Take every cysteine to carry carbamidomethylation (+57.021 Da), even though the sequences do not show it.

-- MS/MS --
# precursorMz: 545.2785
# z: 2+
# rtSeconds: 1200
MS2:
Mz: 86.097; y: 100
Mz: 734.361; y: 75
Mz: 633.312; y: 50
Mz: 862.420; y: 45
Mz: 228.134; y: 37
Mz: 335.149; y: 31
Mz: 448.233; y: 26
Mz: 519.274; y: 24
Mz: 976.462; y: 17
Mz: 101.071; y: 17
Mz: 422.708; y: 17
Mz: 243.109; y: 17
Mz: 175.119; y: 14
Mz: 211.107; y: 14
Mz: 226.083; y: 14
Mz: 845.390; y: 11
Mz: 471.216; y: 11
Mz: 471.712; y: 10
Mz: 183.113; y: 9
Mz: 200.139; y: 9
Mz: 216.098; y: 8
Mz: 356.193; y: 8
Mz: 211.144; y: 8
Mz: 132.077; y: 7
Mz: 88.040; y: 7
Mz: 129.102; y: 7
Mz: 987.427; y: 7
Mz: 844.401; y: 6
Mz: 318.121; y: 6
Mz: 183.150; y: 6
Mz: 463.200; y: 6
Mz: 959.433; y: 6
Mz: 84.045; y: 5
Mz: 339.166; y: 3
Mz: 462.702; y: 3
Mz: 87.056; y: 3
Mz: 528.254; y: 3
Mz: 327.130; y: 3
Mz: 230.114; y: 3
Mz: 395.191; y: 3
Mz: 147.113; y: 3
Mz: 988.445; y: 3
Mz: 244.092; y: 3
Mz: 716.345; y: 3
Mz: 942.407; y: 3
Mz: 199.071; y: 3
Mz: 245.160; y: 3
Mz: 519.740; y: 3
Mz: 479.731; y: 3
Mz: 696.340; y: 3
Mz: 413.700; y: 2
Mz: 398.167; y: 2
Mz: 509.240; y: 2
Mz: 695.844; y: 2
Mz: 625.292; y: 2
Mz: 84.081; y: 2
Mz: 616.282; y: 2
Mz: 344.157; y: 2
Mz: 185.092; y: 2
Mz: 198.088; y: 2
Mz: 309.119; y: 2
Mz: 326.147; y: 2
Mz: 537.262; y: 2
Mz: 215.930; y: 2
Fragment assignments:
y1 175.119
y2 335.149
y3 448.233
y4 519.274
y5 633.312
y6 734.361
y7 862.420
y8 976.462
b2 228.134
b3 356.193
y2-NH3 318.121
y5-NH3 616.282
y6-H2O 716.345
y7-H2O 844.401
y7-NH3 845.390
y7-H2O(2+) 422.708
y8-NH3 959.433
y8-H2O(2+) 479.731
b2-NH3 211.107
b3-NH3 339.166
b6-NH3 625.292
a2 200.139
int. TN-H2O 198.088
int. TN 216.098
int. QT 230.114
int. NQ 243.109
int. NQT-H2O 326.147
int. NQT 344.157
immonium Q-NH3 84.045
immonium L/I 86.097
immonium N 87.056
immonium Q 101.071
Putative peptide: INQTNAICR (0.99)
Calculated monoisotopic mass: 1088.5397 Da
Intensity explained: 79%
Backbone bonds with an ion: 8 of 8
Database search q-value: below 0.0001
Organism: Nasonia vitripennis
Order taken from the database: none

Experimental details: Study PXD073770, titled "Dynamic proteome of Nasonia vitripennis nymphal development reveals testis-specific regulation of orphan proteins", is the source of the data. Sample species: Nasonia vitripennis. Tissues crushed in liquid nitrogen, lysed in PBS with 0.1% SDS and protease inhibitors; 15 µg short-run SDS-PAGE, single band in-gel reduced, alkylated, trypsin-digested; label-free nanoLC-MS/MS on Q Exactive HF. Enzyme: trypsin. What were the spectra measured on? Q Exactive HF.